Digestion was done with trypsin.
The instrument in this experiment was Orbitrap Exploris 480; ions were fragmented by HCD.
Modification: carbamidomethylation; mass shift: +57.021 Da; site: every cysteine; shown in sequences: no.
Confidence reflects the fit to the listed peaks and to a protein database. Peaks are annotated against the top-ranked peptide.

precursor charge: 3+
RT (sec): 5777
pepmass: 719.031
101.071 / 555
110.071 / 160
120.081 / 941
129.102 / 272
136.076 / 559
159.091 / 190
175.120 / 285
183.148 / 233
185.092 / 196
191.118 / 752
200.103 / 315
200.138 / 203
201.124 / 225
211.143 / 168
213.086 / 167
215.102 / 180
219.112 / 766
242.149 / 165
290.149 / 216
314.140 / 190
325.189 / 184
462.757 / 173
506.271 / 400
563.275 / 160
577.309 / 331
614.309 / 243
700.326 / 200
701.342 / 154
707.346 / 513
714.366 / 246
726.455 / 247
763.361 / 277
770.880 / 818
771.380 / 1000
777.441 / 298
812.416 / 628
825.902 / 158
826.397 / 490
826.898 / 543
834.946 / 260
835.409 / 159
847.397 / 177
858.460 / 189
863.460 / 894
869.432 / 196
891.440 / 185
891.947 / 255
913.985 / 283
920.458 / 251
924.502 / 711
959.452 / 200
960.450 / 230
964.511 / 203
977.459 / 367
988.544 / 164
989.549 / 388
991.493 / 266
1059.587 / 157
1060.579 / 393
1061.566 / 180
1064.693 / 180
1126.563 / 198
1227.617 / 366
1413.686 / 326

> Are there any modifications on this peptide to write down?
Nope.

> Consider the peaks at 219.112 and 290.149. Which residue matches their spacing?
That is a gap of 71.037, so it matches alanine (A) (residue mass 71.037).

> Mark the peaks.
175.120 y1
506.271 y4
577.309 y5
714.366 y6
924.502 y8
462.757 y8²⁺
1126.563 y10
1227.617 y11
614.309 y11²⁺
1413.686 y12
707.346 y12²⁺
812.416 y14²⁺
869.432 y15²⁺
219.112 b2
290.149 b3
191.118 a2
325.189 NPI internal
700.326 PIWTSD internal
101.071 imm(Q)
110.071 imm(H)
120.081 imm(F)
136.076 imm(Y)
159.091 imm(W)

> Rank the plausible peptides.
AFAQNPIWTSDPIHAPYAR
Chance of being right: 99%
Next best: nothing close

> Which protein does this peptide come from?
Substrate binding component of ABC transporter (pRL120225, Q1M4N4, Rhizobium johnstonii), residues 358 to 376.

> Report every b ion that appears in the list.
b2 and b3.